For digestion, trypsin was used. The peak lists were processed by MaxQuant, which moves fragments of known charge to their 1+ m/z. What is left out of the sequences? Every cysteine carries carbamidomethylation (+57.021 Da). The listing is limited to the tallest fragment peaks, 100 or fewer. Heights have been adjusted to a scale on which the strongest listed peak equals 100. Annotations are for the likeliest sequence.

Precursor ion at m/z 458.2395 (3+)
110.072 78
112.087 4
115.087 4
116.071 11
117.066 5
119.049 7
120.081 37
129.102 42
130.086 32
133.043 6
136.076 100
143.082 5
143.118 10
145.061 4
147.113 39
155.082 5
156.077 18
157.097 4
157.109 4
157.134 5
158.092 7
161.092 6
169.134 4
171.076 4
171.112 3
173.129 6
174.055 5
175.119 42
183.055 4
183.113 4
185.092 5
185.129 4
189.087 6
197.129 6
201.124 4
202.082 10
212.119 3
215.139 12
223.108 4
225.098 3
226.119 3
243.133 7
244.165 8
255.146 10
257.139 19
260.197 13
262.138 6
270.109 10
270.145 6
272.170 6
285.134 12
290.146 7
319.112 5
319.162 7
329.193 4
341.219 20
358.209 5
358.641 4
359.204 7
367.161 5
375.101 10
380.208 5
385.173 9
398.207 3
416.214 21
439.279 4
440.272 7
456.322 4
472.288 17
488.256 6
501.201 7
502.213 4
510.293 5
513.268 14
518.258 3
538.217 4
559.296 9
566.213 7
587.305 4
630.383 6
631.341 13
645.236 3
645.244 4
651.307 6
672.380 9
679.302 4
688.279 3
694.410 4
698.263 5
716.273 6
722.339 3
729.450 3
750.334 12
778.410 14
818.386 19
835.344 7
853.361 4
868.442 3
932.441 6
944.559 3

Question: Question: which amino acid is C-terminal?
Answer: Lysine, i.e. K.

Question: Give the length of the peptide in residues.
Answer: 12 residues.

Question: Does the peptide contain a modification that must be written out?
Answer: Yes. What should be reported: oxidation on M3.

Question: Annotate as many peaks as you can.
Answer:
- y1, 147.113
- y2, 260.197
- y4, 510.293
- y6, 694.410
- y8, 944.559
- b2, 145.061
- b5, 566.213
- b6, 679.302
- b7, 750.334
- y1-H2O, 129.102
- y1-NH3, 130.086
- b5-CH4SO, 502.213
- b9-H2O, 932.441
- a2, 117.066
- a5, 538.217
- a6, 651.307
- a7, 722.339
- imm H, 110.072
- imm Y, 136.076

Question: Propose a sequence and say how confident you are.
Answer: SGM[Oxidation]HHLALSYIK, probability 99%

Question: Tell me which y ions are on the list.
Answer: y1, y2, y4, y6 and y8.

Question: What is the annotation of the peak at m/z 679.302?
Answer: The peak at m/z 679.302 is assigned to b6, which represents the first 6 residues (SGMHHL), charge 1+.

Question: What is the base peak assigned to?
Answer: For m/z 136.076, the assignment is imm Y: the immonium ion of tyrosine.